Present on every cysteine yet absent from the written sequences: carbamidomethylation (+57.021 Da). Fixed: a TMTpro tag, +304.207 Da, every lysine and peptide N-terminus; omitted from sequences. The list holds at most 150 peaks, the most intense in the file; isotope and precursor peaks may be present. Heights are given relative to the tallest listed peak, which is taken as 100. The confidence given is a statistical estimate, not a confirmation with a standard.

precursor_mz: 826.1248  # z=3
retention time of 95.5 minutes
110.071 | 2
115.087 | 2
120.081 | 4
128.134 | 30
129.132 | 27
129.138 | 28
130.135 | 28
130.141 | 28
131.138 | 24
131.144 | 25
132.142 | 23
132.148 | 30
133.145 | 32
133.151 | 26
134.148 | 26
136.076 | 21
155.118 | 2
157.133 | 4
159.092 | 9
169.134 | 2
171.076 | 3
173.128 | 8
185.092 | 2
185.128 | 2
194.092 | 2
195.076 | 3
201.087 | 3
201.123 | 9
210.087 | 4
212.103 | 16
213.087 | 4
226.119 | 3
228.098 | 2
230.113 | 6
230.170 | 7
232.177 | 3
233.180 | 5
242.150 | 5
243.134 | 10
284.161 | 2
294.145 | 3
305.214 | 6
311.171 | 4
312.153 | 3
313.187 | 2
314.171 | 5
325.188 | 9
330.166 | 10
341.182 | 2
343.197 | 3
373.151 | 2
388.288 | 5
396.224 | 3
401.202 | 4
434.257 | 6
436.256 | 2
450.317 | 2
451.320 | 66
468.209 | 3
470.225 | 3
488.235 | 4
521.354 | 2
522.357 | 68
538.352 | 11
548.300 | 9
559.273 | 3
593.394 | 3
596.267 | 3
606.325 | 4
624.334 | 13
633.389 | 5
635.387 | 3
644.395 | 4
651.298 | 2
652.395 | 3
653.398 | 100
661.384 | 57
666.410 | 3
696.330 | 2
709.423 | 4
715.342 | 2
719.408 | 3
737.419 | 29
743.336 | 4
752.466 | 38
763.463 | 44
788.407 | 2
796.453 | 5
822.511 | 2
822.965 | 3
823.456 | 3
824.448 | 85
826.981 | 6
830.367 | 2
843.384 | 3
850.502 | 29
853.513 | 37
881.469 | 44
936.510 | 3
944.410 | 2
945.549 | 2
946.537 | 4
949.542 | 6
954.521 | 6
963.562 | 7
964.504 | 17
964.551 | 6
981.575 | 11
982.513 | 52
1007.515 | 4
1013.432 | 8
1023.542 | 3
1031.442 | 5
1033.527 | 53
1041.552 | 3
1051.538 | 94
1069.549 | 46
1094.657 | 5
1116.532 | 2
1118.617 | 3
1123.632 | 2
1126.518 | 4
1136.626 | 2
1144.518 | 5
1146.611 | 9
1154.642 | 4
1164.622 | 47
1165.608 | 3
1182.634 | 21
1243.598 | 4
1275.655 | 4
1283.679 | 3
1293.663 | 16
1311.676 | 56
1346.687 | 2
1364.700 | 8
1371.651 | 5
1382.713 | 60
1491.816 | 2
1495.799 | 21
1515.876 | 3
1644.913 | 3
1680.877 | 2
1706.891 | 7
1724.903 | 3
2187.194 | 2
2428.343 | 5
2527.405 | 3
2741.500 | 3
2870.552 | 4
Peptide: ENLYGTSLEAIQTVMAK
Certainty: 0.99
Mods: only the fixed ones
Monoisotopic mass: 2475.3540 Da
Error: -0.6 ppm
Share of listed intensity explained: 77%
Bond coverage: 16 of 16
From protein: MAGUK p55 subfamily member 3 (Mpp3, O88954)
Species: Rattus norvegicus
Assignments: 128.134 reporter, 129.132 reporter, 129.138 reporter, 130.135 reporter, 130.141 reporter, 131.138 reporter, 131.144 reporter, 132.142 reporter, 132.148 reporter, 133.145 reporter, 133.151 reporter, 134.148 reporter, 136.076 immonium Y, 157.133 internal AI-CO, 173.128 internal SL-CO, 185.128 internal AI, 201.087 internal EA, 201.123 internal SL, 212.103 internal QT-H2O, 230.113 internal QT, 242.150 internal IQ, 243.134 internal LE, 305.214 whole tag, 313.187 internal AIQ, 314.171 internal LEA, 325.188 internal IQT-H2O, 330.166 internal SLE, 343.197 internal IQT, 401.202 internal SLEA, 434.257 b_1, 451.320 y_1, 522.357 y_2, 548.300 b_2, 633.389 a_3, 635.387 y_3-H2O, 653.398 y_3, 661.384 b_3, 752.466 y_4, 796.453 a_4, 824.448 b_4, 853.513 y_5, 881.469 b_5, 954.521 a_6, 963.562 y_6-H2O, 964.504 b_6-H2O, 964.551 y_6-NH3, 981.575 y_6, 982.513 b_6, 1041.552 a_7, 1051.538 b_7-H2O, 1069.549 b_7, 1094.657 y_7, 1154.642 a_8, 1164.622 b_8-H2O, 1165.608 b_8-NH3, 1182.634 b_8, 1283.679 a_9, 1293.663 b_9-H2O, 1311.676 b_9, 1364.700 b_10-H2O, 1382.713 b_10, 1495.799 b_11, 1706.891 b_13-H2O, 1724.903 b_13

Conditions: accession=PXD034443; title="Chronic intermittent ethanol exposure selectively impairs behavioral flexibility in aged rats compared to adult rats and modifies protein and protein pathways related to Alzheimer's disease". Species of origin: Rattus norvegicus. Sample details: material: hippocampus; time: aged (70 weeks old at start); tmt mix: ethanol gavage and water gavage rats; fraction: 10. Proteolysis was carried out with trypsin. What were the spectra measured on? Q Exactive HF.